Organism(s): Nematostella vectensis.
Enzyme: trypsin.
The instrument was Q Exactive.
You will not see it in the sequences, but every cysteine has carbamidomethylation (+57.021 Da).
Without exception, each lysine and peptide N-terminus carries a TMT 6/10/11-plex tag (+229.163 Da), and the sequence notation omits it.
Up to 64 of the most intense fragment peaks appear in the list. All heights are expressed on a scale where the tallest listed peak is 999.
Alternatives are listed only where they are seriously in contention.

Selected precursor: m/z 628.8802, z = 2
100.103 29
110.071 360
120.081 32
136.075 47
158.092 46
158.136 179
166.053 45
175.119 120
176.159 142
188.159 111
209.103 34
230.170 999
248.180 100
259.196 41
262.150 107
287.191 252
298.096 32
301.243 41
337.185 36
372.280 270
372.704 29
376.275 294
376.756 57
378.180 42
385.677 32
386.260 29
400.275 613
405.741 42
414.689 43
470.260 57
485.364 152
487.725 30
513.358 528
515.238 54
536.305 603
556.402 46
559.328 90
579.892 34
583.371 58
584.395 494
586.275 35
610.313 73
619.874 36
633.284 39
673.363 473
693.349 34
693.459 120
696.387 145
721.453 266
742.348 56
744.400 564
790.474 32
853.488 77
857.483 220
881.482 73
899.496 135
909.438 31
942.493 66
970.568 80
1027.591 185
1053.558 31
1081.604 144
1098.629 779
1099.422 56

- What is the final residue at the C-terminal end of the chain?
  Lysine (K)

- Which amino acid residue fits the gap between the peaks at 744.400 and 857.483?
  Observed 113.083, residue mass 113.084, matched to leucine or isoleucine (L/I).

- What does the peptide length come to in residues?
  7 amino acid residues.

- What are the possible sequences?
  GLIAHCK
P(correct): 99%

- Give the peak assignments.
  376.275 (y1) | 536.305 (y2) | 673.363 (y3) | 744.400 (y4) | 372.704 (y4²⁺) | 857.483 (y5) | 970.568 (y6) | 287.191 (b1) | 400.275 (b2) | 513.358 (b3) | 584.395 (b4) | 721.453 (b5) | 881.482 (b6) | 259.196 (a1) | 372.280 (a2) | 485.364 (a3) | 556.402 (a4) | 693.459 (a5) | 853.488 (a6) | 619.874 (prec-H2O²⁺) | 209.103 (int(AH)) | 298.096 (int(HC)) | 110.071 (immonium H) | 230.170 (intact tag)

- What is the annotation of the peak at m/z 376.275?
  Peak at m/z 376.275, assigned y1: the last residue (K), charge 1+.

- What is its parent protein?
  Large ribosomal subunit protein eL21 (NEMVEDRAFT_v1g237086, A7SBD1), residues 123 to 129.